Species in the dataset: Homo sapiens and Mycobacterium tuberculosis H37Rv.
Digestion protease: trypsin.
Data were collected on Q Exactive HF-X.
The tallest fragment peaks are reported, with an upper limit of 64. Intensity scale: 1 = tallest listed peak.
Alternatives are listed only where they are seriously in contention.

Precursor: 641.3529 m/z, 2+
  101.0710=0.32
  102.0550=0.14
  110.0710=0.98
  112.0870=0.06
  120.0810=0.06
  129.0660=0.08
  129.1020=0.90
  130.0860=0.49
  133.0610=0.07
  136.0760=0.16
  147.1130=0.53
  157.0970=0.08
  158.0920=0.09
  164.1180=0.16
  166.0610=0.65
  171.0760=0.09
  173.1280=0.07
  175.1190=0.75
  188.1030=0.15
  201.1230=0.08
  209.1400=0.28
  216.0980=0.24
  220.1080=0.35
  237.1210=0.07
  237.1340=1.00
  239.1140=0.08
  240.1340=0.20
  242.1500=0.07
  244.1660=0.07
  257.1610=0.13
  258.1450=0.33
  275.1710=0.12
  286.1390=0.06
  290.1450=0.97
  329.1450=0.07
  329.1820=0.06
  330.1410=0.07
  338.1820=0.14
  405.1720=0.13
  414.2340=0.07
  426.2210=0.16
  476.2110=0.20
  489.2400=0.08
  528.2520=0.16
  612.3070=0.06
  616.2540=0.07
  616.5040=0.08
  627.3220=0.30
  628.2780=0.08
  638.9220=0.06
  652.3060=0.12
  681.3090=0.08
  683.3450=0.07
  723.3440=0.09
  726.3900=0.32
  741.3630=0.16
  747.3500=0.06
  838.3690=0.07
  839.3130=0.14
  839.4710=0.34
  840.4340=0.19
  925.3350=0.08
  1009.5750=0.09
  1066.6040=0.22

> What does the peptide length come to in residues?
Length: 12 residues.

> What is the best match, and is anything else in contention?
NTGGLLVVTHDR
ID confidence: highly likely

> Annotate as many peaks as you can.
110.0710: immonium H; 112.0870: immonium R-NH3; 158.0920: y1-NH3+; 175.1190: y1+; 188.1030: a2+; 216.0980: b2+; 290.1450: y2+; 329.1820: int. TGGL; 330.1410: b4+; 338.1820: int. VTH; 528.2520: y4+; 627.3220: y5+; 726.3900: y6+; 839.4710: y7+; 1009.5750: y9+; 1066.6040: y10+

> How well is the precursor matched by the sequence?
Referenced to the computed m/z of 641.3491, the error is +5.9 ppm.